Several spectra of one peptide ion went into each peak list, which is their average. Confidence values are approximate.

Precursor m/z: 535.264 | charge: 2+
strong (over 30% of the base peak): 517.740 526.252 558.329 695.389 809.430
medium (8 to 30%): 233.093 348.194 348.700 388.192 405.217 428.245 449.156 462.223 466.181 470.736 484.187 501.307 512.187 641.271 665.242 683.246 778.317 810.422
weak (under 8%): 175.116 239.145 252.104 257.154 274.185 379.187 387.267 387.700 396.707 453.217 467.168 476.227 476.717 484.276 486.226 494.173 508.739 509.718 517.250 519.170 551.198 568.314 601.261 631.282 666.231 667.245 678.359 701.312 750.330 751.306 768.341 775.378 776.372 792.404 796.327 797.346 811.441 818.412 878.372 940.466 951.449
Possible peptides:
#1 EMNHGNIVR | high
Modified residues: none | Explained intensity: 73% | Protein: Cell division control protein 2 homolog (CDC2, P23111) | Protein positions: 57-65 | Taxon: Zea mays | Residues whose order the peaks leave open: none
Annotation: y1 = 175.116; y2 = 274.185; y3 = 387.267; y4 = 501.307; y5 = 558.329; y6 = 695.389; y6²⁺ = 348.194; y7 = 809.430; y7²⁺ = 405.217; y8 = 940.466; y8²⁺ = 470.736; b4 = 512.187; b6 = 683.246; b7 = 796.327; y2-NH3 = 257.154; y4-NH3 = 484.276; y6-NH3 = 678.359; y7-NH3 = 792.404; y7-NH3²⁺ = 396.707; y8-NH3²⁺ = 462.223; b4-H2O = 494.173; b5-H2O = 551.198; b6-H2O = 665.242; b6-NH3 = 666.231; b7-H2O = 778.317; b8-NH3 = 878.372; a2 = 233.093; a4 = 484.187; a7 = 768.341; prec-H2O²⁺ = 526.252; internal NH = 252.104; y6²⁺ iso1 = 348.700; b6-NH3 iso1 = 667.245; y7 iso1 = 810.422

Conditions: Source species: Zea mays. Fragmentation: CID.